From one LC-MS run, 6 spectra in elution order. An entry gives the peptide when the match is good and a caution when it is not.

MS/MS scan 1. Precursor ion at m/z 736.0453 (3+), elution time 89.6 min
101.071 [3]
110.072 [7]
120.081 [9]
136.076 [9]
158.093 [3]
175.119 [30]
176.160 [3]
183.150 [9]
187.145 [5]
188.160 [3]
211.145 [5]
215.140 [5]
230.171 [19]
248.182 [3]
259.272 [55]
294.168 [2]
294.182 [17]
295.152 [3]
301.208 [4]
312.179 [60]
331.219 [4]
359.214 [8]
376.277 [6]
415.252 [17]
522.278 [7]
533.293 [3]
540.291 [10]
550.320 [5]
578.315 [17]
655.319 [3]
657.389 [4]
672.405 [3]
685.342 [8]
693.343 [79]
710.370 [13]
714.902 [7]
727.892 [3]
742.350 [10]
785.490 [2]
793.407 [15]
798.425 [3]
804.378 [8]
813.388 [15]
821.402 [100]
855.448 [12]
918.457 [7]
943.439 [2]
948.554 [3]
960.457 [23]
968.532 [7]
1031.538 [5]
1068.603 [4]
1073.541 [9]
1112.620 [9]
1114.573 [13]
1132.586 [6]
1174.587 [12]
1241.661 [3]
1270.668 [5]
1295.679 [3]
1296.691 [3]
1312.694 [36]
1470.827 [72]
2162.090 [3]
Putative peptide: [TMT6plex]-ANYDQPLTIFASDIDHR selected as M+1
Assignment confidence: near certain
Other candidates: none in contention
Mods: a TMT 6/10/11-plex tag on the N-terminus
Formula: C95[13C]4H150N25[15N]O31
Species: Bacillus subtilis
Annotated peaks:
101.071 [3] immonium Q
110.072 [7] immonium H
120.081 [9] immonium F
136.076 [9] immonium Y
158.093 [3] y1-NH3
175.119 [30] y1
176.160 [3] ?
183.150 [9] int PL-CO
187.145 [5] int LT-CO
188.160 [3] ?
211.145 [5] int PL
215.140 [5] int LT
230.171 [19] intact tag
248.182 [3] ?
259.272 [55] ?
294.168 [2] y2-H2O
294.182 [17] ?
295.152 [3] y2-NH3
301.208 [4] b1
312.179 [60] y2
331.219 [4] ?
359.214 [8] ?
376.277 [6] ?
415.252 [17] b2
522.278 [7] y4-H2O
533.293 [3] ?
540.291 [10] y4
550.320 [5] a3
578.315 [17] b3
655.319 [3] y5
657.389 [4] ?
672.405 [3] ?
685.342 [8] ?
693.343 [79] b4
710.370 [13] ?
714.902 [7] ?
727.892 [3] ?
742.350 [10] y6
785.490 [2] ?
793.407 [15] a5
798.425 [3] ?
804.378 [8] b5-NH3
813.388 [15] y7
821.402 [100] b5
855.448 [12] ?
918.457 [7] b6
943.439 [2] ?
948.554 [3] ?
960.457 [23] y8
968.532 [7] ?
1031.538 [5] b7
1068.603 [4] ?
1073.541 [9] y9
1112.620 [9] ?
1114.573 [13] b8-H2O
1132.586 [6] b8
1174.587 [12] y10
1241.661 [3] ?
1270.668 [5] ?
1295.679 [3] ?
1296.691 [3] ?
1312.694 [36] ?
1470.827 [72] ?
2162.090 [3] ?

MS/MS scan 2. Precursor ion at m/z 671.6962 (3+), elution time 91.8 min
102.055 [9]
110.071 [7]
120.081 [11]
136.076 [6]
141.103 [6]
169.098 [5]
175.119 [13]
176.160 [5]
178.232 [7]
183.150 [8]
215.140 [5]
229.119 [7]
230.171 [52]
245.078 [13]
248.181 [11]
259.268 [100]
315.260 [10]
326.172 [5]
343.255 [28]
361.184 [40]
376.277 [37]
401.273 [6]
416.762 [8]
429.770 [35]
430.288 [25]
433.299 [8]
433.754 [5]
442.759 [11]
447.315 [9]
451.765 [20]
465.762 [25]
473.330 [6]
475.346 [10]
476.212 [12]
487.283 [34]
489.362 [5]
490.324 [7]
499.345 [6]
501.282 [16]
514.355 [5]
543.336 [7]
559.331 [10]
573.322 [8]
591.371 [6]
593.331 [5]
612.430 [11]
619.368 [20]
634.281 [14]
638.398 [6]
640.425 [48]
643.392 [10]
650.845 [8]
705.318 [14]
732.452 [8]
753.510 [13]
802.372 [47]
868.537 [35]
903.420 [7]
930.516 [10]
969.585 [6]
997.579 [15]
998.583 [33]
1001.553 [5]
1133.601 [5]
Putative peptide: [TMT6plex]-LSPLLDELTPASAN[Deamidated]GER
Assignment confidence: near certain
Other candidates: none in contention
Mods: a TMT 6/10/11-plex tag on the N-terminus and deamidation on N14
Formula: C84[13C]4H146N21[15N]O31
Species: Bacillus subtilis
Annotated peaks:
102.055 [9] immonium E
110.071 [7] ?
120.081 [11] ?
136.076 [6] ?
141.103 [6] ?
169.098 [5] ?
175.119 [13] y1
176.160 [5] ?
178.232 [7] ?
183.150 [8] ?
215.140 [5] ?
229.119 [7] ?
230.171 [52] intact tag
245.078 [13] ?
248.181 [11] ?
259.268 [100] ?
315.260 [10] a1
326.172 [5] ?
343.255 [28] b1
361.184 [40] y3
376.277 [37] ?
401.273 [6] ?
416.762 [8] ?
429.770 [35] ?
430.288 [25] b2
433.299 [8] ?
433.754 [5] ?
442.759 [11] ?
447.315 [9] ?
451.765 [20] ?
465.762 [25] ?
473.330 [6] ?
475.346 [10] ?
476.212 [12] y4
487.283 [34] ?
489.362 [5] ?
490.324 [7] ?
499.345 [6] a3
501.282 [16] ?
514.355 [5] ?
543.336 [7] ?
559.331 [10] ?
573.322 [8] ?
591.371 [6] ?
593.331 [5] ?
612.430 [11] a4
619.368 [20] ?
634.281 [14] y6
638.398 [6] ?
640.425 [48] b4
643.392 [10] ?
650.845 [8] ?
705.318 [14] y7
732.452 [8] ?
753.510 [13] b5
802.372 [47] y8
868.537 [35] b6
903.420 [7] y9
930.516 [10] ?
969.585 [6] a7
997.579 [15] b7
998.583 [33] ?
1001.553 [5] ?
1133.601 [5] ?

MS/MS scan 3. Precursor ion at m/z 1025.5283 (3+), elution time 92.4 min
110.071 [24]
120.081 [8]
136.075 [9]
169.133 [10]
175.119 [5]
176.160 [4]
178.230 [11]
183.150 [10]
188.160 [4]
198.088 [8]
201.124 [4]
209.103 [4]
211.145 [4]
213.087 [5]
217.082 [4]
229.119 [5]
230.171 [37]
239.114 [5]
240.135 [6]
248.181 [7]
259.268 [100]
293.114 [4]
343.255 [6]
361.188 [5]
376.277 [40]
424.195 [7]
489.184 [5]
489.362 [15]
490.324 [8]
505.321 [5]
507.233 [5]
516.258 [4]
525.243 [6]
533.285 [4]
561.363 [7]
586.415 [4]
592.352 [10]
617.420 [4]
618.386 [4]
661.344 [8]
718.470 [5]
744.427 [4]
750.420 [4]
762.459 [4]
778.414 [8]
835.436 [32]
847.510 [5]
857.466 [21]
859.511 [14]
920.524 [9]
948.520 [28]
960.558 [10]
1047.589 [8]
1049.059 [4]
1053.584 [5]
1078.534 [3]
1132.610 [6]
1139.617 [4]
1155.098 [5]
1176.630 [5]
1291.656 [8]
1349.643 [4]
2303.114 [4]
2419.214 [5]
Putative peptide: [TMT6plex]-LFAGC[Carbamidomethyl]GIVEDSEPISEYEETQIK[TMT6plex] selected as M+2
Assignment confidence: near certain
Other candidates: none in contention
Mods: a TMT 6/10/11-plex tag on the N-terminus, carbamidomethylation on C5 and a TMT 6/10/11-plex tag on K23
Formula: C130[13C]8H216N28[15N]2O46S
Species: Bacillus subtilis
Annotated peaks:
110.071 [24] ?
120.081 [8] immonium F
136.075 [9] immonium Y
169.133 [10] ?
175.119 [5] ?
176.160 [4] ?
178.230 [11] ?
183.150 [10] ?
188.160 [4] ?
198.088 [8] ?
201.124 [4] ?
209.103 [4] ?
211.145 [4] ?
213.087 [5] ?
217.082 [4] ?
229.119 [5] ?
230.171 [37] intact tag
239.114 [5] ?
240.135 [6] ?
248.181 [7] ?
259.268 [100] ?
293.114 [4] ?
343.255 [6] b1
361.188 [5] ?
376.277 [40] y1
424.195 [7] ?
489.184 [5] ?
489.362 [15] y2
490.324 [8] b2
505.321 [5] ?
507.233 [5] ?
516.258 [4] ?
525.243 [6] ?
533.285 [4] ?
561.363 [7] b3
586.415 [4] ?
592.352 [10] ?
617.420 [4] y3
618.386 [4] b4
661.344 [8] ?
718.470 [5] y4
744.427 [4] ?
750.420 [4] a5
762.459 [4] ?
778.414 [8] b5
835.436 [32] b6
847.510 [5] y5
857.466 [21] ?
859.511 [14] ?
920.524 [9] a7
948.520 [28] b7
960.558 [10] ?
1047.589 [8] b8
1049.059 [4] ?
1053.584 [5] ?
1078.534 [3] ?
1132.610 [6] ?
1139.617 [4] y7
1155.098 [5] ?
1176.630 [5] b9
1291.656 [8] b10
1349.643 [4] ?
2303.114 [4] ?
2419.214 [5] ?

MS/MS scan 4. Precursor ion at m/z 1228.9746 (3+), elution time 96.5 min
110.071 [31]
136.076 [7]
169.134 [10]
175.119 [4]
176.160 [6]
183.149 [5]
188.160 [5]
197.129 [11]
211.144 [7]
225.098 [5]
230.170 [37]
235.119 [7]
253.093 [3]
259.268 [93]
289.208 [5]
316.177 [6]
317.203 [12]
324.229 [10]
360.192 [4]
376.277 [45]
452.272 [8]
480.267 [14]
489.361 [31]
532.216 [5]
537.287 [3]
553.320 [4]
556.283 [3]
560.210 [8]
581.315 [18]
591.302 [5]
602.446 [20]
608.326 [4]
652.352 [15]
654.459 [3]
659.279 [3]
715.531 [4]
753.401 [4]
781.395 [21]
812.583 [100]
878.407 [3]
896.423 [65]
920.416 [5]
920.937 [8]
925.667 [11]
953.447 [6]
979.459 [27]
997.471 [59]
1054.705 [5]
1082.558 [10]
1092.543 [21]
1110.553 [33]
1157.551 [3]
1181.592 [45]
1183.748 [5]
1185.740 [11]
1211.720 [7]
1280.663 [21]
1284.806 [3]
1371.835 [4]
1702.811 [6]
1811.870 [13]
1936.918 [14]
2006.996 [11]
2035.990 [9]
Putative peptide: [TMT6plex]-SYTAEDTLAVGSYDHPVYNSTEEIPLLLK[TMT6plex] selected as M+1
Assignment confidence: likely
Other candidates: [TMT6plex]-SYTAEDTLAVGSYDHPVYN[Deamidated]STEEIPLLLK[TMT6plex] - long shot
Species: Bacillus subtilis
Annotated peaks (first sequence):
110.071 [31] immonium H
136.076 [7] immonium Y
169.134 [10] int PV-CO
175.119 [4] ?
176.160 [6] ?
183.149 [5] int IP-CO
188.160 [5] ?
197.129 [11] int PV
211.144 [7] int IP
225.098 [5] int DH-CO
230.170 [37] intact tag
235.119 [7] int HP
253.093 [3] int DH
259.268 [93] ?
289.208 [5] a1
316.177 [6] ?
317.203 [12] b1
324.229 [10] int IPL
360.192 [4] int PVY
376.277 [45] y1
452.272 [8] a2
480.267 [14] b2
489.361 [31] y2
532.216 [5] ?
537.287 [3] ?
553.320 [4] a3
556.283 [3] ?
560.210 [8] ?
581.315 [18] b3
591.302 [5] ?
602.446 [20] y3
608.326 [4] ?
652.352 [15] b4
654.459 [3] ?
659.279 [3] ?
715.531 [4] y4
753.401 [4] a5
781.395 [21] b5
812.583 [100] y5
878.407 [3] b6-H2O
896.423 [65] b6
920.416 [5] ?
920.937 [8] ?
925.667 [11] y6
953.447 [6] ?
979.459 [27] b7-H2O
997.471 [59] b7
1054.705 [5] y7
1082.558 [10] a8
1092.543 [21] b8-H2O
1110.553 [33] b8
1157.551 [3] ?
1181.592 [45] b9
1183.748 [5] y8
1185.740 [11] ?
1211.720 [7] ?
1280.663 [21] b10
1284.806 [3] y9
1371.835 [4] y10
1702.811 [6] b14
1811.870 [13] ?
1936.918 [14] b16
2006.996 [11] ?
2035.990 [9] b17

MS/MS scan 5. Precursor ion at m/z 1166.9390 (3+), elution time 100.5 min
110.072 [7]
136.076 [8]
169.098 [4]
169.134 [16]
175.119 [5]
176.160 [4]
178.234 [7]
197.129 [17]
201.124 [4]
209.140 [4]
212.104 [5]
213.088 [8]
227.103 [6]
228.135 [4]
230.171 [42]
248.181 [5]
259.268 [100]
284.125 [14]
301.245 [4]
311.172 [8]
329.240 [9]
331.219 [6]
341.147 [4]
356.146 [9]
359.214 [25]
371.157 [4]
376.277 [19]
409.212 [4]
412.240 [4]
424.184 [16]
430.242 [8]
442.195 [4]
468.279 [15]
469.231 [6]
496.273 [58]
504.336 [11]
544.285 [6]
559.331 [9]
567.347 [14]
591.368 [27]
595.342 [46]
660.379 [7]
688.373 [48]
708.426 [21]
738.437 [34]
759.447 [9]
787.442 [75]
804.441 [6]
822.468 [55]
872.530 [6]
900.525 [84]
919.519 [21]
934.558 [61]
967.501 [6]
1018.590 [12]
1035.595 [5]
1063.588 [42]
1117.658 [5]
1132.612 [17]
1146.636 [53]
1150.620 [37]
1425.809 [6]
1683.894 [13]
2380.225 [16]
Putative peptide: [TMT6plex]-VTEEVIYSPADGTVMDLSDVPDPVFSQK[TMT6plex] selected as M+2
Assignment confidence: very likely
Other candidates: none in contention
Mods: a TMT 6/10/11-plex tag on the N-terminus and a TMT 6/10/11-plex tag on K28
Formula: C150[13C]8H248N32[15N]2O52S
Species: Bacillus subtilis
Annotated peaks:
110.072 [7] ?
136.076 [8] immonium Y
169.098 [4] int PA
169.134 [16] int VP-CO
175.119 [5] ?
176.160 [4] ?
178.234 [7] ?
197.129 [17] int VP
201.124 [4] int TV
209.140 [4] ?
212.104 [5] ?
213.088 [8] int PD
227.103 [6] ?
228.135 [4] ?
230.171 [42] intact tag
248.181 [5] ?
259.268 [100] ?
284.125 [14] int PAD
301.245 [4] a1
311.172 [8] ?
329.240 [9] b1
331.219 [6] ?
341.147 [4] int PADG
356.146 [9] ?
359.214 [25] ?
371.157 [4] int SPAD
376.277 [19] y1
409.212 [4] int VPDP
412.240 [4] ?
424.184 [16] ?
430.242 [8] ?
442.195 [4] int PADGT
468.279 [15] ?
469.231 [6] ?
496.273 [58] ?
504.336 [11] y2
544.285 [6] ?
559.331 [9] b3
567.347 [14] ?
591.368 [27] y3
595.342 [46] ?
660.379 [7] a4
688.373 [48] b4
708.426 [21] ?
738.437 [34] y4
759.447 [9] a5
787.442 [75] b5
804.441 [6] ?
822.468 [55] ?
872.530 [6] a6
900.525 [84] b6
919.519 [21] ?
934.558 [61] y6
967.501 [6] ?
1018.590 [12] ?
1035.595 [5] a7
1063.588 [42] b7
1117.658 [5] ?
1132.612 [17] b8-H2O
1146.636 [53] y8
1150.620 [37] b8
1425.809 [6] ?
1683.894 [13] ?
2380.225 [16] ?

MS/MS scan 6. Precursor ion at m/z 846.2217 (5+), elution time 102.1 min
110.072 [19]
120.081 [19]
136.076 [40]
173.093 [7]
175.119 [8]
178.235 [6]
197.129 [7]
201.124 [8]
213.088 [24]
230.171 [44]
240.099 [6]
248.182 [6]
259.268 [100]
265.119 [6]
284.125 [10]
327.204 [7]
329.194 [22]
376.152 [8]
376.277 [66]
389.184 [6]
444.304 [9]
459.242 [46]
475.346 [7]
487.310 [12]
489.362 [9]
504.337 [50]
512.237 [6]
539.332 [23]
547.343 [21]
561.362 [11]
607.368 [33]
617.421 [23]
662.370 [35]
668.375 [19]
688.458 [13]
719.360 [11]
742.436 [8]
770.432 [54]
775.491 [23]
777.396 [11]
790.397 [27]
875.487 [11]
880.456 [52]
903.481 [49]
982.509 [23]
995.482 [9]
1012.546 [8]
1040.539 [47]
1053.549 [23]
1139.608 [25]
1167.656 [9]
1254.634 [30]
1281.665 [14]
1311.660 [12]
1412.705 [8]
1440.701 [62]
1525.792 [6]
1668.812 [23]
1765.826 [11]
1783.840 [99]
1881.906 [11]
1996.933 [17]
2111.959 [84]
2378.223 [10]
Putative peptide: [TMT6plex]-NDPYALHVN[Deamidated]GEIDDVDDITAEQLYETYQSAIQK[TMT6plex]
Assignment confidence: near certain
Other candidates: none in contention
Mods: a TMT 6/10/11-plex tag on the N-terminus, deamidation on N9 and a TMT 6/10/11-plex tag on K33
Formula: C180[13C]8H286N42[15N]2O66
Species: Bacillus subtilis
Annotated peaks:
110.072 [19] immonium H
120.081 [19] ?
136.076 [40] immonium Y
173.093 [7] int TA
175.119 [8] ?
178.235 [6] ?
197.129 [7] ?
201.124 [8] ?
213.088 [24] int DP
230.171 [44] intact tag
240.099 [6] ?
248.182 [6] ?
259.268 [100] ?
265.119 [6] int TY
284.125 [10] ?
327.204 [7] ?
329.194 [22] ?
376.152 [8] int DPY
376.277 [66] y1
389.184 [6] ?
444.304 [9] ?
459.242 [46] b2
475.346 [7] ?
487.310 [12] y2-NH3
489.362 [9] ?
504.337 [50] y2
512.237 [6] ?
539.332 [23] ?
547.343 [21] ?
561.362 [11] ?
607.368 [33] ?
617.421 [23] y3
662.370 [35] ?
668.375 [19] ?
688.458 [13] y4
719.360 [11] b4
742.436 [8] ?
770.432 [54] ?
775.491 [23] y5
777.396 [11] b12²⁺
790.397 [27] b5
875.487 [11] a6
880.456 [52] ?
903.481 [49] b6
982.509 [23] ?
995.482 [9] ?
1012.546 [8] a7
1040.539 [47] b7
1053.549 [23] ?
1139.608 [25] b8
1167.656 [9] y8
1254.634 [30] b9
1281.665 [14] ?
1311.660 [12] b10
1412.705 [8] a11
1440.701 [62] b11
1525.792 [6] ?
1668.812 [23] b13
1765.826 [11] b14-H2O
1783.840 [99] b14
1881.906 [11] ?
1996.933 [17] ?
2111.959 [84] ?
2378.223 [10] ?

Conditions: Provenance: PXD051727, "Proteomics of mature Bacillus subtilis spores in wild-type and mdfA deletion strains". The specimen is from Bacillus subtilis PY79. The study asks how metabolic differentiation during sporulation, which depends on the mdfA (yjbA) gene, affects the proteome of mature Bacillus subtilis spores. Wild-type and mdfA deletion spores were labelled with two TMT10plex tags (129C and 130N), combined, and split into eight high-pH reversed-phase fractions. Experimental condition: strain: PY79; material: mature spores; extract: high pH reversed-phase peptide fraction; fraction: 3. Peptides were generated by digestion with trypsin. Spectrometer: Orbitrap Fusion.